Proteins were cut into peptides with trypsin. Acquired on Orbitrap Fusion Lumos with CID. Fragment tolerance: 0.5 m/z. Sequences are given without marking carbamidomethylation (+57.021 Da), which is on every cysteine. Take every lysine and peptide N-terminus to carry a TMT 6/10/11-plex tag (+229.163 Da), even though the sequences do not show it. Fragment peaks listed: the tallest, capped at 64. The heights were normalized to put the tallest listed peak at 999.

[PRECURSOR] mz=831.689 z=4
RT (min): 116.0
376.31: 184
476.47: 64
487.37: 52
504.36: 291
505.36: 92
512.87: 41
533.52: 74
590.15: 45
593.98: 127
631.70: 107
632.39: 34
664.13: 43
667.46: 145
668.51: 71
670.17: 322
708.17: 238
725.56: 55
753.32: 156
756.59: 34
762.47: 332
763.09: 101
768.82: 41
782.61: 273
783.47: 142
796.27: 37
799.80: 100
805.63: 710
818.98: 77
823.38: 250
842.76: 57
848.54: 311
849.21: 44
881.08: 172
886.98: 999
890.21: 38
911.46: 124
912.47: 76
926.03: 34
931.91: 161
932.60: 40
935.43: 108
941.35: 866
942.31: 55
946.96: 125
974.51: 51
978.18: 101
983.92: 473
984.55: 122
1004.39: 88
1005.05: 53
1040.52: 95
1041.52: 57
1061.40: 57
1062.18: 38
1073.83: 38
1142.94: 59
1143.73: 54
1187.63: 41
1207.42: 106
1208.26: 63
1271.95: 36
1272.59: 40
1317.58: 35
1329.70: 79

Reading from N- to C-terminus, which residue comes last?
Lysine, symbol K.

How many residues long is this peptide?
The peptide is 21 residues long.

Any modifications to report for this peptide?
No, there is none to report.

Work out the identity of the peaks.
376.31	y1 +K
504.36	y2 +Q
667.46	y3 +Y
782.61	y4 +D
911.46	y5 +E
1040.52	y6 +E
1317.58	y8 +NY
476.47	b6(2+)
533.52	b7(2+) +N
890.21	b11(2+)
593.98	b11(3+)
946.96	b12(2+) +I
631.70	b12(3+)
1004.39	b13(2+) +D
670.17	b13(3+)
762.47	b15(3+) +NY
1207.42	b16(2+) +E
848.54	b17(3+) +E
983.92	b20(3+) +DYQ
487.37	y2-NH3
505.36	y2 M+1
783.47	y4 M+1
912.47	y5 M+1
1041.52	y6 M+1

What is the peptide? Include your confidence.
LLTQHENIKNEIDNYEEDYQK, probability 99%

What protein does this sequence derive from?
Spectrin beta chain, non-erythrocytic 1 (SPTBN1, Q01082), residues 1100 to 1120.

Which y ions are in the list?
y1, y2, y3, y4, y5, y6 and y8.